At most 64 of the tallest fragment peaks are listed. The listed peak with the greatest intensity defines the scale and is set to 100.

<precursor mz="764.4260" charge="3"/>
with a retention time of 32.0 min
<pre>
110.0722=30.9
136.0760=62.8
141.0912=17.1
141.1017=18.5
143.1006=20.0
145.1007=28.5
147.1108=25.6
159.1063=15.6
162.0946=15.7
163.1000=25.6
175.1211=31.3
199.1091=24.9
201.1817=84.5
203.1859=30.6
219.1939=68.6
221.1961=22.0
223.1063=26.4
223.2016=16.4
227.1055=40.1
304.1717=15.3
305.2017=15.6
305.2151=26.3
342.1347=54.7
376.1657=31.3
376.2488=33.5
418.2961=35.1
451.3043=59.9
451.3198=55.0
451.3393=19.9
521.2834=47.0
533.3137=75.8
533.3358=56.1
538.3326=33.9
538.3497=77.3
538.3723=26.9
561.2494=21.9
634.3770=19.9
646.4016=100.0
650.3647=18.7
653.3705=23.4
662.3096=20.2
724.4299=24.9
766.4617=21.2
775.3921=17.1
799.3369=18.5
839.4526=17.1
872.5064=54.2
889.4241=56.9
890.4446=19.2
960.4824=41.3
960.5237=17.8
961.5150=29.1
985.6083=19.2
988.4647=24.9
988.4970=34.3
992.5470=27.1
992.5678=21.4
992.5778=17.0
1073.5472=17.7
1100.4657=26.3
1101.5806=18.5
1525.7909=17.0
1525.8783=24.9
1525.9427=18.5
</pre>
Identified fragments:
m/z 418.2961: b1+
m/z 451.3198: y1+
m/z 533.3137: b2+
m/z 538.3497: y2+
m/z 646.4016: b3+
m/z 766.4617: y4+
m/z 872.5064: b5+
m/z 992.5470: y6+
m/z 1525.7909: b11+
Call: [iTRAQ8plex]-LDLPELQGEPEDISK[iTRAQ8plex]
Estimated confidence: very high
Theoretical neutral mass: 2290.2518 Da; Mass error: +1.9 ppm; Share of listed intensity explained: 22%; Measured neutral mass: 2290.256 Da

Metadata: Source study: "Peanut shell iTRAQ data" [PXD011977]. Species of origin: Arachis hypogaea. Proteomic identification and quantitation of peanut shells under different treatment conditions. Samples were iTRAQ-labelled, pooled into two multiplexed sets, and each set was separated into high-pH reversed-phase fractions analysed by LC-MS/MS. Proteolytic enzyme: trypsin. Analysis was carried out on TripleTOF 5600.